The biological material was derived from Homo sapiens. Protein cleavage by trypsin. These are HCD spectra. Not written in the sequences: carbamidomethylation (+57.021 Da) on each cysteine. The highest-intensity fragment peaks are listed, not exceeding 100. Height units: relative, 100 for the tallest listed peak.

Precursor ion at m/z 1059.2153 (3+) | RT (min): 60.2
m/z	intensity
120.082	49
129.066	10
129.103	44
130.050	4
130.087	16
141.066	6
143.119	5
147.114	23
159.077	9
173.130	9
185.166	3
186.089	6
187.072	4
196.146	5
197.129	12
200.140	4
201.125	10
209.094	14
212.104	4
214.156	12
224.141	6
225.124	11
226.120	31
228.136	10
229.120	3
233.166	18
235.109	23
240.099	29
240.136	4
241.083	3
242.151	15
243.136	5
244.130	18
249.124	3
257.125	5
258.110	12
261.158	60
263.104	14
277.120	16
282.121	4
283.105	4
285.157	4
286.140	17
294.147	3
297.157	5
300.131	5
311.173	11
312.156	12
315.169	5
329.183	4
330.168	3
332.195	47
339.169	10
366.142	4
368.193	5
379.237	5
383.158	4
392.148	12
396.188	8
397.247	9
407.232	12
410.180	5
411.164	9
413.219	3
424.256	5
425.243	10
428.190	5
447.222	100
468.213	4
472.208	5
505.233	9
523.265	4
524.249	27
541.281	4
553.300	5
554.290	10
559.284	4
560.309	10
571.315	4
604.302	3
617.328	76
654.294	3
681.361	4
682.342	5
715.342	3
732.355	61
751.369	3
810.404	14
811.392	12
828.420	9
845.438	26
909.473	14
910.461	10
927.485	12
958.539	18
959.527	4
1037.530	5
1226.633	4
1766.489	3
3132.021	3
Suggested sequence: QLSLEQEVQQGNIFIVDFELLDGIDANK, probability 99%
Chemical formula: C141H223N35O48
Matched intensity: 77%
Bonds covered: 14 of 27
Protein: Polyunsaturated fatty acid 5-lipoxygenase (ALOX5, P09917)
Organism: Homo sapiens
Measured neutral mass: 3174.624 Da
Labelled peaks:
| m/z | ion |
|---|---|
| 120.082 | immonium F |
| 129.103 | y1-H2O |
| 130.087 | y1-NH3 |
| 147.114 | y1 |
| 159.077 | int. DA-CO |
| 173.130 | int. LS-CO |
| 186.089 | int. QG |
| 187.072 | int. DA |
| 200.140 | int. VQ-CO |
| 201.125 | int. LS |
| 214.156 | a2 |
| 224.141 | b2-H2O |
| 225.124 | b2-NH3 |
| 228.136 | int. VQ |
| 229.120 | int. EV |
| 235.109 | int. DF-CO |
| 240.099 | int. EQ-H2O |
| 242.151 | b2 |
| 243.136 | int. LE |
| 244.130 | y2-NH3 |
| 249.124 | int. FE-CO |
| 257.125 | int. QQ |
| 258.110 | int. EQ |
| 261.158 | y2 |
| 263.104 | int. DF |
| 277.120 | int. FE |
| 285.157 | int. GNI |
| 286.140 | int. LDG |
| 300.131 | int. QGN |
| 311.173 | b3-H2O |
| 312.156 | b3-NH3 |
| 315.169 | y3-NH3 |
| 329.183 | b3 |
| 330.168 | int. SLE |
| 332.195 | y3 |
| 392.148 | int. DFE |
| 413.219 | int. VQQG |
| 424.256 | b4-H2O |
| 425.243 | b4-NH3 |
| 428.190 | int. QQGN |
| 447.222 | y4 |
| 505.233 | int. DFEL |
| 553.300 | b5-H2O |
| 554.290 | b5-NH3 |
| 560.309 | y5 |
| 571.315 | b5 |
| 617.328 | y6 |
| 681.361 | b6-H2O |
| 682.342 | b6-NH3 |
| 732.355 | y7 |
| 810.404 | b7-H2O |
| 811.392 | b7-NH3 |
| 828.420 | b7 |
| 845.438 | y8 |
| 909.473 | b8-H2O |
| 910.461 | b8-NH3 |
| 927.485 | b8 |
| 958.539 | y9 |
| 1037.530 | b9-H2O |